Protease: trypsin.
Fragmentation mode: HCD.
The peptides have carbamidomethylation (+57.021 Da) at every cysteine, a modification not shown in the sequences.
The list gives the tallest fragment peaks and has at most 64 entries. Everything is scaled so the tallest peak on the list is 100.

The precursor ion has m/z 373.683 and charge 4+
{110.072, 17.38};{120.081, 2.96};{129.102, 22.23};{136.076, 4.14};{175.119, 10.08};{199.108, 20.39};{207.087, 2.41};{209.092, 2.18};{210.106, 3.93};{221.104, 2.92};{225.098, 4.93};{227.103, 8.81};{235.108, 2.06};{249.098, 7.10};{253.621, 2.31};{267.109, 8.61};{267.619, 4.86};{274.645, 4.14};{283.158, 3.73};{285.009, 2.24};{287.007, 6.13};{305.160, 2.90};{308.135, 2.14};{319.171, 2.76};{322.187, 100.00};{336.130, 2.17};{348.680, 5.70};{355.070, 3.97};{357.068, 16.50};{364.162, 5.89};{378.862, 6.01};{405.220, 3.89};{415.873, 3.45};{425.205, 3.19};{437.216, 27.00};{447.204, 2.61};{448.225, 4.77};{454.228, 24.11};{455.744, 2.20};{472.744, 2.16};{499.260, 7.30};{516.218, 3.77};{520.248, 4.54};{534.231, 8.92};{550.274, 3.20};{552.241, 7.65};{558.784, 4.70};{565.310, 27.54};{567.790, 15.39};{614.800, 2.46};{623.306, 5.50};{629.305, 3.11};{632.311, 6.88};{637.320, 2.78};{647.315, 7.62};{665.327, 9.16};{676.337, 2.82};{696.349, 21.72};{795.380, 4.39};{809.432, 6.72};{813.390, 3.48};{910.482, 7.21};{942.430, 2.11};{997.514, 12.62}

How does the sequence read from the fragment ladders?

Since the precursor at m/z 373.683 has charge 4+, its neutral mass is 1490.703 Da.

Beginning at water plus a proton (19.018), read the y ions from the C-terminus:
y1 175.119: +156.101 = R
y2 322.187: +147.068 = F
y3 437.216: +115.029 = D
y4 565.310: +128.094 = K
y5 696.349: +131.039 = M
y6 809.432: +113.083 = L/I
y7 910.482: +101.050 = T
y8 997.514: +87.032 = S
MH+ exceeds the last y ion by 494.20, corresponding to a stretch of undetermined residues

Result: <gap 494.20>STLMKDFR, incomplete where a mass is shown. Any L could be I.

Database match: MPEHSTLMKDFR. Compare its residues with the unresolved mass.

The gap of 494.20 is MPEH, calculated 494.195.
The whole peptide comes to 1490.701 Da, against 1490.703 measured.

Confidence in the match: 99%
Peak annotations: 175.119 (y1), 322.187 (y2), 437.216 (y3), 565.310 (y4), 283.158 (y4^2), 696.349 (y5), 348.680 (y5^2), 809.432 (y6), 405.220 (y6^2), 910.482 (y7), 455.744 (y7^2), 997.514 (y8), 499.260 (y8^2), 567.790 (y9^2), 378.862 (y9^3), 632.311 (y10^2), 454.228 (y11^3), 305.160 (y2-NH3), 210.106 (y3-H2O^2), 274.645 (y4-NH3^2), 558.784 (y9-H2O^2), 623.306 (y10-H2O^2), 199.108 (PE-CO internal), 207.087 (HS-H2O internal), 209.092 (PE-H2O internal), 225.098 (HS internal), 227.103 (PE internal), 249.098 (EH-H2O internal), 267.109 (EH internal), 364.162 (PEH internal), 552.241 (PEHST internal), 665.327 (PEHSTL internal), 110.072 (H immonium), 120.081 (F immonium)